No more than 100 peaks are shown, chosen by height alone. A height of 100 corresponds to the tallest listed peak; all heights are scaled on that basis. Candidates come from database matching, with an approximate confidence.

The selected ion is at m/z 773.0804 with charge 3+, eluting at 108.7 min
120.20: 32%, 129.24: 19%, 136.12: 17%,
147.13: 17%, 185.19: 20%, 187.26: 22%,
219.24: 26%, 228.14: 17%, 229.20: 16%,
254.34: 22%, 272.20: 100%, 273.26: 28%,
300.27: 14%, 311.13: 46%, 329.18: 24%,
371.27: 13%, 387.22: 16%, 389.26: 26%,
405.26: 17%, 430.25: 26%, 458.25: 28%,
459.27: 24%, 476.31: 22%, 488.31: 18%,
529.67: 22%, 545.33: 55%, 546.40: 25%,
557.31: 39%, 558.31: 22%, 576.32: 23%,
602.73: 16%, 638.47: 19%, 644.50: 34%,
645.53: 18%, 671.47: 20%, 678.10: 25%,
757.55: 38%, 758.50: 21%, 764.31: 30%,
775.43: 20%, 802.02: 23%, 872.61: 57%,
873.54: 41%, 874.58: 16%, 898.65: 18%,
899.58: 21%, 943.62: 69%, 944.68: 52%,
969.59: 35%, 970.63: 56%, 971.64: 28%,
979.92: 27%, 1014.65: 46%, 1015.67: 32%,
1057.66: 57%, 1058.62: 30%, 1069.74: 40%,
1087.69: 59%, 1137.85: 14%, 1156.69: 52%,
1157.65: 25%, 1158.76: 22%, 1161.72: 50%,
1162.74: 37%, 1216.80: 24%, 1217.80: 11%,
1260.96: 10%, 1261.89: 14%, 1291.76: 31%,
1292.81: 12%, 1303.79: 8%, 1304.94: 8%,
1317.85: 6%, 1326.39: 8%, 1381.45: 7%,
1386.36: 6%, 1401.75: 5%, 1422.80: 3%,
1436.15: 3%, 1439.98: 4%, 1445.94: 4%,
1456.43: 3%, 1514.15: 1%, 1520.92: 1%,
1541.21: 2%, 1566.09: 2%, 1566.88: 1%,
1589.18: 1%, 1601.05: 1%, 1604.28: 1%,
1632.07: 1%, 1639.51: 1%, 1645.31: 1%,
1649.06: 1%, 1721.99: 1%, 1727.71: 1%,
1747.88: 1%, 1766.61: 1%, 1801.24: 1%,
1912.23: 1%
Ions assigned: 147.13 = y1; 389.26 = y3; 488.31 = y4; 545.33 = y5; 644.50 = y6; 757.55 = y7; 872.61 = y8; 943.62 = y9; 1014.65 = y10; 1161.72 = y11; 329.18 = b3; 458.25 = b4; 557.31 = b5; 671.47 = b6; 1057.66 = b10; 529.67 = b10^2; 1156.69 = b11; 1303.79 = b12; 1445.94 = b14; 129.24 = y1-H2O; 371.27 = y3-H2O; 430.25 = a4; 120.20 = imm. F; 546.40 = y5 13C; 645.53 = y6 13C; 944.68 = y9 13C; 1015.67 = y10 13C; 1058.62 = b10 13C; 1157.65 = b11 13C; 1162.74 = y11 13C
Suggested sequence: AKEEVNSDLAVFAADLVGVLEK
Confidence in the match: 0.99
Mods: none; Calculated mass: 2316.2213 Da; Precursor mass error: -0.8 ppm; Bonds covered: 15 of 21; Observed mass: 2316.219 Da

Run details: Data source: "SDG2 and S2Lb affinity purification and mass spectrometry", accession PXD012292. Organism: Arabidopsis thaliana. Sample details: material: seedlings; time: 10 days old. Protein cleavage by trypsin. Acquired on Orbitrap Fusion. The fragment scans are low resolution (about ±0.5 m/z).